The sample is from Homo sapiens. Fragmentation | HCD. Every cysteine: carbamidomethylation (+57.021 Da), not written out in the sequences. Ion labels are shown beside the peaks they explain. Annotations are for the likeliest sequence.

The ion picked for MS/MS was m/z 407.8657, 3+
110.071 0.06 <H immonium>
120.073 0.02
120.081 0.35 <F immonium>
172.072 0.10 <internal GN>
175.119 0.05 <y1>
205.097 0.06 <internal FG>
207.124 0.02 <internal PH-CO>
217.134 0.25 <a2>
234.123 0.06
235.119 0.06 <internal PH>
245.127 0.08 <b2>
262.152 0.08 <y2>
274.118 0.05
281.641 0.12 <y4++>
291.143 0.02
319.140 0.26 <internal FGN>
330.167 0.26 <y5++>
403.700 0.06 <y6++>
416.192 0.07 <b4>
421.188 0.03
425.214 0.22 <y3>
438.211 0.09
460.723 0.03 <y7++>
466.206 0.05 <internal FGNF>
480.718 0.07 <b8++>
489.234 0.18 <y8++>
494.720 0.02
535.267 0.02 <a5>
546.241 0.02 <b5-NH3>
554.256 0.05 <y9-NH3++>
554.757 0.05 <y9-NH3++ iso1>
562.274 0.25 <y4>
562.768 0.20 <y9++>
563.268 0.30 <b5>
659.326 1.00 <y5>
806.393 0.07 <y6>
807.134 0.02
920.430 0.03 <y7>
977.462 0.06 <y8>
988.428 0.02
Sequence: PFGNFPHYSR - very strong, 99%
Formula: C58H76N16O14; Calculated mass: 1220.5727 Da; Error: +2.1 ppm; Explained intensity: 93%